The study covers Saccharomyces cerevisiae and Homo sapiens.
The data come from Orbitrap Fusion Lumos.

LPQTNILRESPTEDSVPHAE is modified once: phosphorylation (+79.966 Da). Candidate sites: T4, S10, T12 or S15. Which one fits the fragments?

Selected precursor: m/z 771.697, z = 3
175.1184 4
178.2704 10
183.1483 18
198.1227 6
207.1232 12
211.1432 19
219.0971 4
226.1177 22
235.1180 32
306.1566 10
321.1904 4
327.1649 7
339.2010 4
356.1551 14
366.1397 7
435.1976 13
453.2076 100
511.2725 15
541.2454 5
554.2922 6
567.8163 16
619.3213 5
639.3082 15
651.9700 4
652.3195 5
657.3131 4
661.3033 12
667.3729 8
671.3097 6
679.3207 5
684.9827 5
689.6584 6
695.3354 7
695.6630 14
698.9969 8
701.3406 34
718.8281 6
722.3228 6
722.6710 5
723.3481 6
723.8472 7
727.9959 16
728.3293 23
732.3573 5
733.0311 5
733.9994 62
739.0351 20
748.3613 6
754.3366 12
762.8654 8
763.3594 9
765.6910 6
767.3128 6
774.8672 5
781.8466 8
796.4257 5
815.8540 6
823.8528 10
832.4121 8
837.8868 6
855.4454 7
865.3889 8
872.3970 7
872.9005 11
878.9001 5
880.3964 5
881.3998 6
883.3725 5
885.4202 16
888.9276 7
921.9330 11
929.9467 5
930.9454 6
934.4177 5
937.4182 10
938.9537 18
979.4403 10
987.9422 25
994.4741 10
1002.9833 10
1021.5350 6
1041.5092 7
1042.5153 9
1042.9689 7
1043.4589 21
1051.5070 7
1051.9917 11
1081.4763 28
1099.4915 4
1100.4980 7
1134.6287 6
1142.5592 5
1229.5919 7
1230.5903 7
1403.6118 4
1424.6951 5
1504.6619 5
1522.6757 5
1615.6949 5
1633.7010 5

The position is S10, as in LPQTNILRES(ph)PTEDSVPHAE. Modification at S10 explains y10++ at 541.2454 and y10 at 1081.4763; modification at T12 does not. The fragment evidence, y6 at 639.3082, y7 at 754.3366 and y10 at 1081.4763, agrees with S10 but not with S15. When tested against b6 at 667.3729, y14++ at 823.8528 and y16++ at 937.4182, the placement at S10 holds and the placement at T4 does not.

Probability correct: 0.99
Peaks accounted for:
- y2, 219.0971
- y3, 356.1551
- y4, 453.2076
- y6, 639.3082
- y7, 754.3366
- y8, 883.3725
- y10, 1081.4763
- y10++, 541.2454
- y13++, 767.3128
- y14++, 823.8528
- y15++, 880.3964
- y16++, 937.4182
- y17++, 987.9422
- y19++, 1100.4980
- y19+++, 733.9994
- b2, 211.1432
- b3, 339.2010
- b5, 554.2922
- b6, 667.3729
- b14++, 837.8868
- b15++, 881.3998
- b16++, 930.9454
- y4-H2O, 435.1976
- y14-H3PO4++, 774.8672
- y17-H3PO4++, 938.9537
- y18-H3PO4++, 1002.9833
- y18-H2O++, 1042.9689
- y18-NH3++, 1043.4589
- y19-H3PO4++, 1051.5070
- b3-H2O, 321.1904
- b10-H3PO4, 1134.6287
- b10-H3PO4++, 567.8163
- b15-H3PO4++, 832.4121
- b15-H2O++, 872.3970
- b15-NH3++, 872.9005
- b16-H2O++, 921.9330
- a2, 183.1483
- parent-H3PO4+++, 739.0351
- parent-H2O+++, 765.6910
- internal PQ-CO, 198.1227
- internal PH-CO, 207.1232
- internal PQ, 226.1177
- internal PH, 235.1180
- internal PHA, 306.1566
- internal PQT, 327.1649
- y19-H3PO4++ 13C, 1051.9917